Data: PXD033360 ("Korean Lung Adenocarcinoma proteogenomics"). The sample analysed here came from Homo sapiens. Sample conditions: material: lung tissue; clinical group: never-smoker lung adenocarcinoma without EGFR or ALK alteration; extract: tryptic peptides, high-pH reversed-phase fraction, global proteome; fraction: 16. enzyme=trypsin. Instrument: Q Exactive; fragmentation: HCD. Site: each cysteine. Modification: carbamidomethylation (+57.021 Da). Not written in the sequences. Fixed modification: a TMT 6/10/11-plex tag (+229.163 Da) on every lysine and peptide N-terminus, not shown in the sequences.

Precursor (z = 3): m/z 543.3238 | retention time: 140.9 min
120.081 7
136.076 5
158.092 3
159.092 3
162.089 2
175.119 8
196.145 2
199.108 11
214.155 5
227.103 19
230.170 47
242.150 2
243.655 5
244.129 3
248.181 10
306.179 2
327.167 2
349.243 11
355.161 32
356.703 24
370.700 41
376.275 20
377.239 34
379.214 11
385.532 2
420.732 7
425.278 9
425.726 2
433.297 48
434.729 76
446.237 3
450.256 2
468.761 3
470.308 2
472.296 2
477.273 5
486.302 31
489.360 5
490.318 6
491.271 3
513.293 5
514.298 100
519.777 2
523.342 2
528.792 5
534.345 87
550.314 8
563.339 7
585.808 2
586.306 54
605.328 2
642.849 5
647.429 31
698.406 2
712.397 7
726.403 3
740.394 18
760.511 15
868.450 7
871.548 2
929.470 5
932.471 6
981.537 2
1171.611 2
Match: FHPEQLITGK
Estimated confidence: 0.99
Close rivals: n/a
Mods: only the fixed ones
Elemental formula: C70[13C]8H124N16[15N]2O19
Precursor neutral mass: 1626.950 Da
Termini: one end was not made by the enzyme
Order not fixed by the main ion series: none
Fragment annotation:
* 376.275 = y1
* 433.297 = y2
* 534.345 = y3
* 647.429 = y4
* 760.511 = y5
* 377.239 = b1
* 514.298 = b2
* 306.179 = b3 2+
* 740.394 = b4
* 370.700 = b4 2+
* 868.450 = b5
* 434.729 = b5 2+
* 981.537 = b6
* 491.271 = b6 2+
* 871.548 = y6-NH3
* 425.726 = b5-H2O 2+
* 349.243 = a1
* 486.302 = a2
* 712.397 = a4
* 199.108 = internal PE-CO
* 214.155 = internal QL-CO
* 227.103 = internal PE
* 242.150 = internal QL
* 355.161 = internal PEQ
* 120.081 = immonium F
* 230.170 = cleaved tag